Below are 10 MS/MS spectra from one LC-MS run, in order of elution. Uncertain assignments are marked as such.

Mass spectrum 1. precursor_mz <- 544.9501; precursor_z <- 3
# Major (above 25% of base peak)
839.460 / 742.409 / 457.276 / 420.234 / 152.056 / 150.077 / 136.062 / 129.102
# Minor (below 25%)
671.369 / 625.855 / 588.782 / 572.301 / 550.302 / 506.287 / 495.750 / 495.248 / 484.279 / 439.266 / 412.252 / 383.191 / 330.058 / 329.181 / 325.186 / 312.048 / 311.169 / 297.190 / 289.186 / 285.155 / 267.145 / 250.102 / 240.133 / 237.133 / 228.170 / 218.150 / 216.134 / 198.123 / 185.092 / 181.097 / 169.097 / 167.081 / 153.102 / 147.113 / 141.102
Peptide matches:
* KSS[+79.9663]PSVKPAVDPAAAK (prob. 0.90)
* KS[+79.9663]SPSVKPAVDPAAAK (prob. 0.05)
Positional isomers that this scan does not fully resolve.
Calculated monoisotopic mass: 1631.8284 Da
Source protein: Anamorsin (CIAPIN1, Q6FI81)
Residues: 181-196
Ion assignments for the first candidate: y1-H2O 129.102, int(PA-CO) 141.102, y1 147.113, int(PS-H2O) 167.081, int(PA) 169.097, int(PS) 185.092, b2-H2O 198.123, b2 216.134, y2 218.150, int(VK) 228.170, int(PAA) 240.133, b3-H3PO4 285.155, y3 289.186, int(KPA) 297.190, int(PAAA) 311.169, int(PAVD) 383.191, int(PSVK) 412.252, y9++ 420.234, y5 457.276, y10++ 484.279, y6 572.301, b11++ 588.782, y13++ 625.855, y7 671.369, y8 742.409, y9 839.460

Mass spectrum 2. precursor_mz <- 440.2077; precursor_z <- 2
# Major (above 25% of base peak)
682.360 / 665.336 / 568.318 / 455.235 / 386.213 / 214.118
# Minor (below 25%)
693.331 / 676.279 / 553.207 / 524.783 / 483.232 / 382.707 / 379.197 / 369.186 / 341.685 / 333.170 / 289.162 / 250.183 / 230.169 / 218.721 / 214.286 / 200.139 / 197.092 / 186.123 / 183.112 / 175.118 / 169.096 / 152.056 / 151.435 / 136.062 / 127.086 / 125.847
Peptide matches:
* VNLS[+79.9663]PNR (prob. 0.99)
Calculated monoisotopic mass: 878.4011 Da
Source protein: Insulin receptor substrate 1 (IRS1, P35568)
Residues: 1075-1081
Ion assignments: y1 175.118, a2 186.123, b2-NH3 197.092, b2 214.118, y2 289.162, y6-H3PO4++ 341.685, y3-NH3 369.186, y3 386.213, y4-H3PO4 455.235, y4 553.207, y5-H3PO4 568.318, y6-H3PO4 682.360

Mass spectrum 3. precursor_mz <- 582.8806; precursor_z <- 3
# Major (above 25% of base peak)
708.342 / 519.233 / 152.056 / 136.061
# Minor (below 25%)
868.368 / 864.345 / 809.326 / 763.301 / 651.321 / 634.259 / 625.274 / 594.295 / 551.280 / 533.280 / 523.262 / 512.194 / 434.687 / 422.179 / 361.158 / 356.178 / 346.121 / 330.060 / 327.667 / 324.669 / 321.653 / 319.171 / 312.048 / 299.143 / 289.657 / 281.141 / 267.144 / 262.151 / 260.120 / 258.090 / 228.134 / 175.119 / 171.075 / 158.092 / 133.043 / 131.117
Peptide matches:
* GSHT[+79.9663]M[+15.9949]LC[+57.0215]TEDPC[+57.0215]SR (prob. 0.50)
* GS[+79.9663]HTM[+15.9949]LC[+57.0215]TEDPC[+57.0215]SR (prob. 0.45)
Positional isomers that this scan does not fully resolve.
Source protein: Desmoglein-3 (DSG3, P32926)
Residues: 984-997
Ion assignments for the first candidate: C(cam) immonium 133.043, y1-NH3 158.092, y1 175.119, int(PC[+57.0215]) 258.090, y4++ 260.120, y2 262.151, int(TED) 346.121, y3 422.179, b5-H3PO4 512.194, y4 519.233, b6-H3PO4 625.274, y5 634.259, y6 763.301, y7 864.345

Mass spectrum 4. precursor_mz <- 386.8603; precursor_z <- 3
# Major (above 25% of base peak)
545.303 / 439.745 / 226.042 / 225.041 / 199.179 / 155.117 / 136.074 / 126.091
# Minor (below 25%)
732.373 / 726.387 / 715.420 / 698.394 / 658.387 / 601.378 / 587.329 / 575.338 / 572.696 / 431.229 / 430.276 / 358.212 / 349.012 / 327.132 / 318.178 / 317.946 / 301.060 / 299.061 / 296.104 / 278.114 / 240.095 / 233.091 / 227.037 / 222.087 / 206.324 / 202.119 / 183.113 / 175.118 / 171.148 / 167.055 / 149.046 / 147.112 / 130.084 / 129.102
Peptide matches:
* S[+79.9663]LYNLGGAKR (prob. 0.90)
Calculated monoisotopic mass: 1157.5594 Da
Source protein: Keratin, type II cytoskeletal 75 (KRT75, O95678)
Residues: 61-70
Ion assignments: Y immonium 136.074, y1 175.118, b2-H3PO4 183.113, y7++ 358.212, y8-NH3++ 431.229, y8++ 439.745, y6 601.378, y7-NH3 698.394, y7 715.420

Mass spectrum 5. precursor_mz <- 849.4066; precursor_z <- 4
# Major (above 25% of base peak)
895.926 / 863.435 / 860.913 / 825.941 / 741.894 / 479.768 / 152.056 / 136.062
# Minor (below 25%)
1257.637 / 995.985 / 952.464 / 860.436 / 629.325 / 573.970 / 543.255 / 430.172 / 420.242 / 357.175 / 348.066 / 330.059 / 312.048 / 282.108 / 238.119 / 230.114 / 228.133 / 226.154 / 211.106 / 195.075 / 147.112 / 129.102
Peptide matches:
* INEWLTKT[+79.9663]PDGNKS[+79.9663]PAPKPSDLRPGDVSSK (prob. 0.70)
* INEWLT[+79.9663]KTPDGNKS[+79.9663]PAPKPSDLRPGDVSSK (prob. 0.20)
* something else (prob. 0.10)
Positional isomers that this scan does not fully resolve.
Source protein: Caldesmon (CALD1, Q05682)
Residues: 746-775
Ion assignments for the first candidate: y1-H2O 129.102, y1 147.112, b2-NH3 211.106, b2 228.133, b3 357.175, y4 420.242, int(NEW) 430.172, y9++ 479.768, b4 543.255, y12++ 629.325, y14++ 741.894, y16++ 825.941, y12 1257.637

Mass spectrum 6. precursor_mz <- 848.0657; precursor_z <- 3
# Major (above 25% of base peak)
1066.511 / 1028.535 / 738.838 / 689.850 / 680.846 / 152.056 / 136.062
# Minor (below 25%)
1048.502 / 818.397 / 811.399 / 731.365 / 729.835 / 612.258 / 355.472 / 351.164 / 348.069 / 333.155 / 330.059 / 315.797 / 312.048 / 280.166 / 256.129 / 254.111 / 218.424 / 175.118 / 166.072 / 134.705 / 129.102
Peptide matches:
* KAPAGQEEPGTPPSS[+79.9663]PLSAEQLDR (prob. 0.75)
* KAPAGQEEPGTPPS[+79.9663]SPLSAEQLDR (prob. 0.15)
Positional isomers that this scan does not fully resolve.
Source protein: Uracil-DNA glycosylase (UNG, P13051)
Residues: 50-73
Ion assignments for the first candidate: y1 175.118, int(PGT) 256.129, b3-NH3 280.166, int(PAGQEE) 612.258, y13-H3PO4++ 689.850, y13-H2O++ 729.835, y6 731.365, y13++ 738.838, b8 811.399, y7 818.397, y9 1028.535, b11-H2O 1048.502, b11 1066.511

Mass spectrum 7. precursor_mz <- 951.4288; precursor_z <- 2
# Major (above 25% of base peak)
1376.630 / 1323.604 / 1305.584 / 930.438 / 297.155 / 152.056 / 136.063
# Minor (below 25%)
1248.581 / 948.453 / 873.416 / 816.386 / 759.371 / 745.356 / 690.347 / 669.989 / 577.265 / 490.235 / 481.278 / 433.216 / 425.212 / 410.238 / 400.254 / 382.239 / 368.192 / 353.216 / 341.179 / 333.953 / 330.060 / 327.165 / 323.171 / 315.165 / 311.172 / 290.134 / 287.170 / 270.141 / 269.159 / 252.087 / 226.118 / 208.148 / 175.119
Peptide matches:
* GGSLLAGGGGFGGGS[+79.9663]LSGGGGSR (prob. 0.98)
Calculated monoisotopic mass: 1900.8429 Da
Source protein: Keratin, type I cytoskeletal 15 (KRT15, P19012)
Residues: 20-42
Ion assignments: y1 175.119, a4 287.170, b4-H2O 297.155, b4 315.165, b5-H2O 410.238, y5 433.216, b6-H2O 481.278, y6 490.235, y7 577.265, y8 690.347, y19-H3PO4++ 745.356, y9-H3PO4 759.371, y10-H3PO4 816.386, y11-H3PO4 873.416, y12-H3PO4 930.438, y16-H3PO4 1248.581, y17-H3PO4 1305.584, y18-H3PO4 1376.630

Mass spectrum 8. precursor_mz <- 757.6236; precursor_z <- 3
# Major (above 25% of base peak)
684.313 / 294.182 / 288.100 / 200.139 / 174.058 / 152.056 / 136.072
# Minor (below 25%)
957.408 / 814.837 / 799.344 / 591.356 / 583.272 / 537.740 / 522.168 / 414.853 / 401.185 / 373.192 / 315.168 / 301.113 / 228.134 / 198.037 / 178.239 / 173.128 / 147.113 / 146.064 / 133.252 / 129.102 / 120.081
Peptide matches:
* [+42.0106]-MNISGSSC[+57.0215]GS[+79.9663]PNSADTSSDFK (prob. 0.65)
* [+42.0106]-MNISGSS[+79.9663]C[+57.0215]GSPNSADTSSDFK (prob. 0.10)
* [+42.0106]-MNISGS[+79.9663]SC[+57.0215]GSPNSADTSSDFK (prob. 0.10)
* [+42.0106]-MNIS[+79.9663]GSSC[+57.0215]GSPNSADTSSDFK (prob. 0.10)
Positional isomers that this scan does not fully resolve.
Source protein: DNA endonuclease RBBP8 (RBBP8, Q99708)
Residues: 1-21
Ion assignments for the first candidate: F immonium 120.081, y1-H2O 129.102, a1 146.064, y1 147.113, b1 174.058, int(NI-CO) 200.139, int(NI) 228.134, b2 288.100, y2 294.182, a3 373.192, b3 401.185, y5 583.272, y6 684.313, y7 799.344, y16-H3PO4++ 814.837, y9 957.408

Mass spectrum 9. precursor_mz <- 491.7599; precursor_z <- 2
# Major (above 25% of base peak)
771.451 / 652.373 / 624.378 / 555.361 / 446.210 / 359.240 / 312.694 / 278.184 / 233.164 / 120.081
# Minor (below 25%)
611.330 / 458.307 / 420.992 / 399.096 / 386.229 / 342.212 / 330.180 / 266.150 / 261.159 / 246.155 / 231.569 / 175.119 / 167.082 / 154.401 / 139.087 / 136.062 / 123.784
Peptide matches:
* LFS[+79.9663]PVIAR (prob. 0.99)
Calculated monoisotopic mass: 981.5049 Da
Source protein: DENN domain-containing protein 4C (DENND4C, Q5VZ89)
Residues: 1223-1230
Ion assignments: F immonium 120.081, y1 175.119, a2 233.164, y2 246.155, b2 261.159, y5++ 278.184, y6-H3PO4++ 312.694, b3-H3PO4 330.180, y3-NH3 342.212, y3 359.240, y7-H3PO4++ 386.229, y4 458.307, y5 555.361, y6-H3PO4 624.378, y7-H3PO4 771.451

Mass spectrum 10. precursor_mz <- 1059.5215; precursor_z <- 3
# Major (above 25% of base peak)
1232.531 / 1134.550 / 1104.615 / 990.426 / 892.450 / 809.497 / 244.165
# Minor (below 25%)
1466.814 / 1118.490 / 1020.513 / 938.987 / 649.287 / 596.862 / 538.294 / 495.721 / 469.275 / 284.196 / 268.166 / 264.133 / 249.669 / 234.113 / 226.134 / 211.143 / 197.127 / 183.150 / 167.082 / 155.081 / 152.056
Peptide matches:
* GLLAQGLRPES[+79.9663]PPPAGPLLNGAPAGES[+79.9663]PQPK (prob. 0.90)
Calculated monoisotopic mass: 3175.5468 Da
Source protein: Protein Niban 2 (NIBAN2, Q96TA1)
Residues: 655-685
Ion assignments: int(GP) 155.081, int(PL-CO) 183.150, int(PL) 211.143, y2 244.165, int(GPL) 268.166, b3 284.196, y4 469.275, y9++ 495.721, y5-H3PO4 538.294, b8 809.497, y9-H3PO4 892.450, y9 990.426, y11-H3PO4 1020.513, b11-H3PO4 1104.615, y11 1118.490, y12-H3PO4 1134.550, y12 1232.531, b15-H3PO4 1466.814

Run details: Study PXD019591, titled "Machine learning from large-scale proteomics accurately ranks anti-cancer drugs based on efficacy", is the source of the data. organism=Homo sapiens. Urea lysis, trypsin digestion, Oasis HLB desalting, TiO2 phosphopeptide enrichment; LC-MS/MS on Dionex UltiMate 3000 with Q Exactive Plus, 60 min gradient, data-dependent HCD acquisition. Experimental condition: material: cancer cell line. For digestion, trypsin was used. The data come from Q Exactive Plus.